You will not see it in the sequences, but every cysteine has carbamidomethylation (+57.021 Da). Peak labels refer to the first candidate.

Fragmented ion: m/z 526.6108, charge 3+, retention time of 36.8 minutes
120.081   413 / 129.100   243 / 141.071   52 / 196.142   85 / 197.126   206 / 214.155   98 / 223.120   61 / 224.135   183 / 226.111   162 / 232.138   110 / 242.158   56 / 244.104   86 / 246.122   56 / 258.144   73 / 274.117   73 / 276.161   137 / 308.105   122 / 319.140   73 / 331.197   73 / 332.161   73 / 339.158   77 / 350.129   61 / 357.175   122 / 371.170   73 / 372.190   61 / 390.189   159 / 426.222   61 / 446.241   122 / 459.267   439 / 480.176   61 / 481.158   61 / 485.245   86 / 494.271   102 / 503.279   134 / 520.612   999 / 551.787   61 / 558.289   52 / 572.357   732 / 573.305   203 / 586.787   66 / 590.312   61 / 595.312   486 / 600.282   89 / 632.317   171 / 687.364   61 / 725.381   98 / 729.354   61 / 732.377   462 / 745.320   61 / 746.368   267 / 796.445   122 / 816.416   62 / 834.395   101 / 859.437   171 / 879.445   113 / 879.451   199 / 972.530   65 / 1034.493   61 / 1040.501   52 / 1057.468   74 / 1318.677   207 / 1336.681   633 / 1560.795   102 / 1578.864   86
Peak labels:
mz,ion
120.08,imm F
129.10,y(1)-H2O
214.16,a(2)
224.14,b(2)-H2O
258.14,y(2)-H2O
357.18,internal LNE
372.19,b(3)-NH3
390.19,y(3)
494.27,y(8)^2
503.28,y(4)
520.61,precursor-H2O^3
551.79,y(9)^2
586.79,y(10)-NH3^2
595.31,y(10)^2
632.32,y(5)
725.38,y(12)^2
729.35,y(6)-NH3
746.37,y(6)
859.44,y(7)
1318.68,y(11)-H2O
1336.68,y(11)
Suggested sequence: QLFSDKLNEINEK
Assignment confidence: very strong
Alternative assignments: -
Modifications: none
Formula: C69H112N18O24
Monoisotopic mass: 1576.8097 Da
Intensity explained: 48%
Backbone bonds with an ion: 10 of 12
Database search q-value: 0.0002
Protein: Carbamoyl-phosphate synthase [ammonia], mitochondrial (Cps1, Q8C196)
Measured neutral mass: 1576.811 Da

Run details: Taxon: Mus musculus. Experimental condition: material: liver. The digestion used trypsin. Data acquired on TripleTOF 5600.